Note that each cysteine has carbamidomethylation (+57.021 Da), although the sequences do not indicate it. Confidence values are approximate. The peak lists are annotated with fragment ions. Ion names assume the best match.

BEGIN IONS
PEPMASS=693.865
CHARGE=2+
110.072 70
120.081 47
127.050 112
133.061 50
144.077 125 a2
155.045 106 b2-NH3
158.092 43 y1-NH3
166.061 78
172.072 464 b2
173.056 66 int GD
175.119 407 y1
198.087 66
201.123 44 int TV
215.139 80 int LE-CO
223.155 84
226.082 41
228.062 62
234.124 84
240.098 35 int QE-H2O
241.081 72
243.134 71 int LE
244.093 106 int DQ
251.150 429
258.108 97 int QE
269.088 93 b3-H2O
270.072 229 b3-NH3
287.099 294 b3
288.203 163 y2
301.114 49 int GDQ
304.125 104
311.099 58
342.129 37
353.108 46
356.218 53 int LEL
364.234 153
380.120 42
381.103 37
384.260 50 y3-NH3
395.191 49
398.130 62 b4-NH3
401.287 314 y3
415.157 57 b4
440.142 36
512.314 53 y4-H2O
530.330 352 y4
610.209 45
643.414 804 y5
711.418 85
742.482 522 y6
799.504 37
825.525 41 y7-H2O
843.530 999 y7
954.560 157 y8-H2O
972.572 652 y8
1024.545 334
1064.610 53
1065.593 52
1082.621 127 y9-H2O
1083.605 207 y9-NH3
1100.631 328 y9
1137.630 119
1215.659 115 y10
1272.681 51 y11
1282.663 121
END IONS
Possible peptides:
1. NGDQETVLELLR	0.99
Modifications: none
Chemical formula: C58H99N17O22
Monoisotopic mass: 1385.7151 Da
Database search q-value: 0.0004
Neutral mass: 1385.715 Da

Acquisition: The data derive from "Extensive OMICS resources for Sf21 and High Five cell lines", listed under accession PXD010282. The study covers Spodoptera frugiperda and Trichoplusia ni. Experimental condition: strain: Sf21; material: cells; extract: tryptic peptides, high pH reversed-phase prefractionated; method: MaxQuant Andromeda peak list, HCD FTMS. Cleavage enzyme: trypsin. Peaks come from MaxQuant's processed lists, in which most multiply charged fragments are given as 1+.